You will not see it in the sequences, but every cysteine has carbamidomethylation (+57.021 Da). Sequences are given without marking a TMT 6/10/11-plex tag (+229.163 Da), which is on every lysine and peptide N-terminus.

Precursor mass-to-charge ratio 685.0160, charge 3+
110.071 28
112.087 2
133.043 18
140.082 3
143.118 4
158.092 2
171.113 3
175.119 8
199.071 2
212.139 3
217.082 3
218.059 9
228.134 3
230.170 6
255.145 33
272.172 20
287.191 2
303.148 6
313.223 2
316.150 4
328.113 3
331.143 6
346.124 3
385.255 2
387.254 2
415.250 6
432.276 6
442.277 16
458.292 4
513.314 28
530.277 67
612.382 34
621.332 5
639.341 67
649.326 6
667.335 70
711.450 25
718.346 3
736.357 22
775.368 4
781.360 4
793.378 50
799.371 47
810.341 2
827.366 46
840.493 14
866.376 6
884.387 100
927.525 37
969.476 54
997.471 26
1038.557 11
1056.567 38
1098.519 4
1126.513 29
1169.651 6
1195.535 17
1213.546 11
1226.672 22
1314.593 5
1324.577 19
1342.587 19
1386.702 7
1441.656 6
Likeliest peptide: GQDHCGIESEVVAGIPR - near certain
Formula: C83[13C]4H142N25[15N]O29S
Calculated monoisotopic mass: 2052.0261 Da
Mass error: +0.0 ppm
Share of listed intensity explained: 90%
Bond coverage: 16 of 16
Taxon: Homo sapiens
Neutral mass: 2052.026 Da
Residues whose order the peaks leave open: none
Assigned peaks:
- immonium H, 110.071
- immonium R-NH3, 112.087
- immonium C(cam), 133.043
- int. GI-CO, 143.118
- y1-NH3, 158.092
- int. GI, 171.113
- y1, 175.119
- int. ES-H2O, 199.071
- int. ES, 217.082
- int. CG, 218.059
- int. VAG, 228.134
- whole tag, 230.170
- y2-NH3, 255.145
- y2, 272.172
- b1, 287.191
- int. SEV, 316.150
- int. ESE-H2O, 328.113
- int. CGI, 331.143
- int. ESE, 346.124
- y3, 385.255
- a2, 387.254
- b2, 415.250
- y4, 442.277
- y5, 513.314
- b3, 530.277
- y6, 612.382
- a4, 639.341
- b4-H2O, 649.326
- b4, 667.335
- y7, 711.450
- a5, 799.371
- b5-NH3, 810.341
- b5, 827.366
- y8, 840.493
- b6-H2O, 866.376
- b6, 884.387
- y9, 927.525
- a7, 969.476
- b7, 997.471
- y10-H2O, 1038.557
- y10, 1056.567
- a8, 1098.519
- b8, 1126.513
- y11, 1169.651
- b9-H2O, 1195.535
- b9, 1213.546
- y12, 1226.672
- a10, 1314.593
- b10-H2O, 1324.577
- b10, 1342.587
- y13, 1386.702
- b11, 1441.656

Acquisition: Sample origin: Homo sapiens. Conditions of this sample: material: esophageal biopsy; multiplexed: Barrett's esophagus, paired adjacent normal and non-Barrett's control biopsies. Proteins were subjected to digestion with trypsin. Analysis was carried out on Q Exactive HF-X. Fragments with a clear isotope pattern were recalculated as singly charged ions.